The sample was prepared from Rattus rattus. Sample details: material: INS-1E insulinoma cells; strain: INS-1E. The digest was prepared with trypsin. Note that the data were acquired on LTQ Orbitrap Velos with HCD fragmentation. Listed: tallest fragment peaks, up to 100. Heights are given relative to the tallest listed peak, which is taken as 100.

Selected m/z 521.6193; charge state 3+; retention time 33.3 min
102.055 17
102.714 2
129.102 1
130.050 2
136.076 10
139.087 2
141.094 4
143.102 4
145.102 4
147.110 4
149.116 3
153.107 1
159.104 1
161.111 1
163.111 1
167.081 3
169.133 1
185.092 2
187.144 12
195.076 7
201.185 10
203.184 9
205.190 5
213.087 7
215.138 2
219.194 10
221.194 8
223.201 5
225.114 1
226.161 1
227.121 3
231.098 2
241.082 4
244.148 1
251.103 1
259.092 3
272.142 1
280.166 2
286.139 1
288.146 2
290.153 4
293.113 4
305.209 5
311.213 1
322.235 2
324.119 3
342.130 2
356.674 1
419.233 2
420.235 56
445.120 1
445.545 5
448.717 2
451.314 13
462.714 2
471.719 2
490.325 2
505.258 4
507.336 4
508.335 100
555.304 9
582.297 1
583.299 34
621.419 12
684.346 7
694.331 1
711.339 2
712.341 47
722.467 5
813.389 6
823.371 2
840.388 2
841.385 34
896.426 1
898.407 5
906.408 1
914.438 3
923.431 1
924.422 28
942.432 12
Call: (+304.21)-DYEETIGK(+304.21)
Est. probability: 99%
Other candidates: n/a
Modified residues: an iTRAQ 8-plex tag on the N-terminus and an iTRAQ 8-plex tag on K8
Chemical formula: C55[13C]14H111N15[15N]2O23
Calculated monoisotopic mass: 1561.8449 Da
Precursor mass error: -5.6 ppm
Explained intensity: 74%
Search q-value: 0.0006
Protein match: Alpha-aminoadipic semialdehyde dehydrogenase (Aldh7a1, Q64057)
Protein positions: 87-94
Neutral mass: 1561.836 Da
Residues whose order the peaks leave open: none
Fragment ions: 451.31 y1 | 226.16 y1^2 | 508.34 y2 | 621.42 y3 | 311.21 y3^2 | 722.47 y4 | 420.24 b1 | 583.30 b2 | 712.34 b3 | 841.39 b4 | 942.43 b5 | 490.33 y2-H2O | 694.33 b3-H2O | 823.37 b4-H2O | 924.42 b5-H2O | 555.30 a2 | 684.35 a3 | 813.39 a4 | 914.44 a5 | 187.14 internal-TI-CO | 213.09 internal-ET-H2O | 215.14 internal-TI | 231.10 internal-ET | 241.08 internal-EE-H2O | 259.09 internal-EE | 293.11 internal-YE | 102.06 Imm-E | 136.08 Imm-Y | 305.21 cleaved tag